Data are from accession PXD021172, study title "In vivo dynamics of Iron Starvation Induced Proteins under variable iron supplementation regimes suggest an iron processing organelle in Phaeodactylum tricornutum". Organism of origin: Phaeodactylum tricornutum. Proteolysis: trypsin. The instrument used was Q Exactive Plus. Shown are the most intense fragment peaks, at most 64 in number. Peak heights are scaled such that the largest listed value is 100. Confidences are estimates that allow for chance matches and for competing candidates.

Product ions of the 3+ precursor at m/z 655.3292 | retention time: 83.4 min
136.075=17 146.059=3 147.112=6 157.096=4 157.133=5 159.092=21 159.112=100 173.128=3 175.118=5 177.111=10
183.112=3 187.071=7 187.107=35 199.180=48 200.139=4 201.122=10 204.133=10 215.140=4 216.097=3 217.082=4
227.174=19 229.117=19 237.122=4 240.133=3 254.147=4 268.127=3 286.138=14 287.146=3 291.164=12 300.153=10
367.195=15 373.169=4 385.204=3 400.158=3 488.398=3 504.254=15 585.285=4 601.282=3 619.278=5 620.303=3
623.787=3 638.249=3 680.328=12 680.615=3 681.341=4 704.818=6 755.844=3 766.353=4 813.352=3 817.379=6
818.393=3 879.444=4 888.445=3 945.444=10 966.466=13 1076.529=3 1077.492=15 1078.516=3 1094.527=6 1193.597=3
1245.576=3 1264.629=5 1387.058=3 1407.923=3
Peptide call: SVEGVVEAVQSLFDHYGK
Chance of being right: 0.99
Chemical formula: C88H134N22O29 | Theoretical neutral mass: 1962.9687 Da | Precursor mass error: -1.5 ppm | Cleavages seen: 13 of 17
Marked peaks: 136.075 -> immonium Y, 147.112 -> y(1), 157.096 -> int(GV), 159.112 -> a(2), 173.128 -> int(SL-CO), 183.112 -> int(SL-H2O), 187.071 -> int(EG), 187.107 -> b(2), 201.122 -> int(SL), 204.133 -> y(2), 216.097 -> int(QS), 229.117 -> int(VE), 268.127 -> int(VEG-H2O), 286.138 -> int(VEG), 300.153 -> int(VEA), 367.195 -> y(3), 373.169 -> b(4), 385.204 -> int(VEGV), 400.158 -> int(FDH), 504.254 -> y(4), 619.278 -> y(5), 766.353 -> y(6), 879.444 -> y(7), 966.466 -> y(8), 1076.529 -> y(9)-H2O, 1077.492 -> y(9)-NH3, 1094.527 -> y(9), 1193.597 -> y(10), 1264.629 -> y(11)